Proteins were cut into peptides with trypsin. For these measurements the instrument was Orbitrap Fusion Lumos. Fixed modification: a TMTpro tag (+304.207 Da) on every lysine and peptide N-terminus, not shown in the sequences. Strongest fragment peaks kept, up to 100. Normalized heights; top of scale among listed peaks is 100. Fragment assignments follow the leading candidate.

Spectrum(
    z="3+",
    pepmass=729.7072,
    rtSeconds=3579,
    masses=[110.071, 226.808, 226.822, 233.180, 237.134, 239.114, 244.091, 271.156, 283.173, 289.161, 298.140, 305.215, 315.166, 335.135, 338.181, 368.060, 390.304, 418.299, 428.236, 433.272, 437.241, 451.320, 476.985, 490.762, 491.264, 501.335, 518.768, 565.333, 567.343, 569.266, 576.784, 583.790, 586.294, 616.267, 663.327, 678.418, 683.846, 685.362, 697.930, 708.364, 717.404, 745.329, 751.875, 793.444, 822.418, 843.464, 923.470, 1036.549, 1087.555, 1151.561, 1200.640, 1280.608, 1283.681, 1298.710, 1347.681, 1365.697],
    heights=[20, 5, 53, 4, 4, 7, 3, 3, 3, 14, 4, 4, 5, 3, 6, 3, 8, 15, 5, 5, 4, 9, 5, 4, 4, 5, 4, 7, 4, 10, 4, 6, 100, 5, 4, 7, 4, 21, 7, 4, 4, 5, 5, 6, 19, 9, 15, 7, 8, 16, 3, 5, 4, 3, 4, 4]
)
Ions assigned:
289.161	y2
586.294	y5
685.362	y6
822.418	y7
923.470	y8
1280.608	y11
418.299	b1
565.333	b2
678.418	b3
793.444	b4
1151.561	b7
1365.697	b9
751.875	b10²⁺
569.266	y5-NH3
501.335	b2-CH4SO
1087.555	b7-CH4SO
1200.640	b8-CH4SO
1347.681	b9-H2O
390.304	a1
237.134	int(HV)
239.114	int(TH)
244.091	int(NE)
298.140	int(PAE)
338.181	int(THV)
110.071	immonium H
305.215	whole tag
Possible peptides:
1. IM[+15.9949]LDNEDITHVPAENR - 99%
Chemical formula: C86[13C]7H152N24[15N]2O32S | Calculated mass: 2186.0962 Da | Error: +1.6 ppm | Explained intensity: 63% | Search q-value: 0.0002 | Precursor neutral mass: 2186.100 Da